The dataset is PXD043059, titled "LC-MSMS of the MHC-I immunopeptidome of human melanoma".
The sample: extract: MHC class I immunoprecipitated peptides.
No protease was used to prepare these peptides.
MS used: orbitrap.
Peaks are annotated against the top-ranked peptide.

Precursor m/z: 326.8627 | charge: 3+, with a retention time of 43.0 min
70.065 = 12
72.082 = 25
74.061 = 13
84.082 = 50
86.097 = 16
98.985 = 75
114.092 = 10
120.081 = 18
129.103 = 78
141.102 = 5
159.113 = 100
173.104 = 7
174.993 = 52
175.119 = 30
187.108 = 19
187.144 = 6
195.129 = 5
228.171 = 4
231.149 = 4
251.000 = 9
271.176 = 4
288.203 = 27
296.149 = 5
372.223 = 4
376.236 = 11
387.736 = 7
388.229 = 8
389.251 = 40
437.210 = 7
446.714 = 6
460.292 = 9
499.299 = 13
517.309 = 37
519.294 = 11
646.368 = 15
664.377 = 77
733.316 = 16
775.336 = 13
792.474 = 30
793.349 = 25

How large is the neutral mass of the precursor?
(m/z − 1.00728) × 3 = 977.566 Da.

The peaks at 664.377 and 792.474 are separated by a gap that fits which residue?
The gap equals 128.097 and corresponds to lysine (K), which has a residue mass of 128.095.

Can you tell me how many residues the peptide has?
Length: 9 residues.

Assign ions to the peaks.
175.119	y1 +R
288.203	y2 +L
389.251	y3 +T
195.129	y3^2
460.292	y4 +A
517.309	y5 +G
664.377	y6 +F
792.474	y7 +K
187.108	b2 +SV
519.294	b5 +KFG
271.176	y2-NH3
372.223	y3-NH3
499.299	y5-H2O
646.368	y6-H2O
387.736	y7-H2O^2
388.229	y7-NH3^2
159.113	a2
228.171	VK internal
72.082	Imm-V
74.061	Imm-T
84.082	Imm-K-NH3
86.097	Imm-L/I
120.081	Imm-F

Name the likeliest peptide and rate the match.
SVKFGATLR, probability 99%

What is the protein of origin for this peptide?
Ornithine decarboxylase (ODC1, P11926), residues 167 to 175.